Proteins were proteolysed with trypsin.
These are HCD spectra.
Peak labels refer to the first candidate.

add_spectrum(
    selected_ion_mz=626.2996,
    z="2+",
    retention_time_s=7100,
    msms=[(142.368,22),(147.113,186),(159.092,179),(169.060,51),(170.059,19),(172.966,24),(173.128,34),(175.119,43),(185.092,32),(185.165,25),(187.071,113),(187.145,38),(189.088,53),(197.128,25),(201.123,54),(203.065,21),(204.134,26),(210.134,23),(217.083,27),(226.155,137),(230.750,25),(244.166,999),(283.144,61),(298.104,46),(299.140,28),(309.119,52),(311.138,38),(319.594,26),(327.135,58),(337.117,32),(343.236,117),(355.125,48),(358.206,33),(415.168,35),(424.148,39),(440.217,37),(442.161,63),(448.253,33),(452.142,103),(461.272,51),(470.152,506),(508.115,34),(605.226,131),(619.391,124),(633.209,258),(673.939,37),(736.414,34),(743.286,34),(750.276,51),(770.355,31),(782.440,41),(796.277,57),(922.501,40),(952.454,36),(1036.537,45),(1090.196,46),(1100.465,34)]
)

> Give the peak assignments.
- y1 +K, 147.113
- y2 +P, 244.166
- y3 +V, 343.236
- y5 +YL, 619.391
- y6 +Y, 782.440
- b2 +[Gln->pyro-Glu]-QG, 169.060
- b3 +E, 298.104
- b4 +G, 355.125
- b5 +D, 470.152
- b6 +Y, 633.209
- b7 +Y, 796.277
- y2-18, 226.155
- b4-18, 337.117
- b5-18, 452.142
- int GE, 187.071
- int VP, 197.128
- int YY-28, 299.140
- int YY, 327.135
- int YYL, 440.217
- int DYY, 442.161

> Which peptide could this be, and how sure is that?
[Gln->pyro-Glu]-QGEGDYYLVPK
Estimated confidence: firm

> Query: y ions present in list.
y1, y2, y3, y5 and y6.

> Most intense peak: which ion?
m/z 244.166 is assigned as y2, that is, the last 2 residues (PK), charge 1+.